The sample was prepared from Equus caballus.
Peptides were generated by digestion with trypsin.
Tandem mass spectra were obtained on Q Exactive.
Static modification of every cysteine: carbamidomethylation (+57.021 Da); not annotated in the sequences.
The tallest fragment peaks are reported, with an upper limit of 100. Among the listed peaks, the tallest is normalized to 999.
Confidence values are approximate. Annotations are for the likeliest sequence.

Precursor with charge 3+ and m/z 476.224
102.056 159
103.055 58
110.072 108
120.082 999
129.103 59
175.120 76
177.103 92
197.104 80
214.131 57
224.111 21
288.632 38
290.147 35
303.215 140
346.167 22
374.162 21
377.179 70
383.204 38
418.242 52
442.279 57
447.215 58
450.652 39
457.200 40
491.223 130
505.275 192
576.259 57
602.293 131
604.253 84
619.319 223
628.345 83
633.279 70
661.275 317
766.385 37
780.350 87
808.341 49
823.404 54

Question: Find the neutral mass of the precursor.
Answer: It is 1425.650 Da, since (m/z − 1.00728) × 3 gives that value.

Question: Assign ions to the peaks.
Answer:
mz,ion
303.215,y2 +RK
418.242,y3 +D
505.275,y4 +S
619.319,y5 +N
766.385,y6 +F
823.404,y7 +G
214.131,b2 +GR
374.162,b3 +C
604.253,b5 +TE
661.275,b6 +G
808.341,b7 +F
129.103,y1-H2O
602.293,y5-NH3
197.104,b2-NH3
457.200,b4-H2O
346.167,a3
576.259,a5
633.279,a6
780.350,a7
102.056,immonium E
120.082,immonium F

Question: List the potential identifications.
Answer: GRCTEGFNSDRK
Match confidence: 99%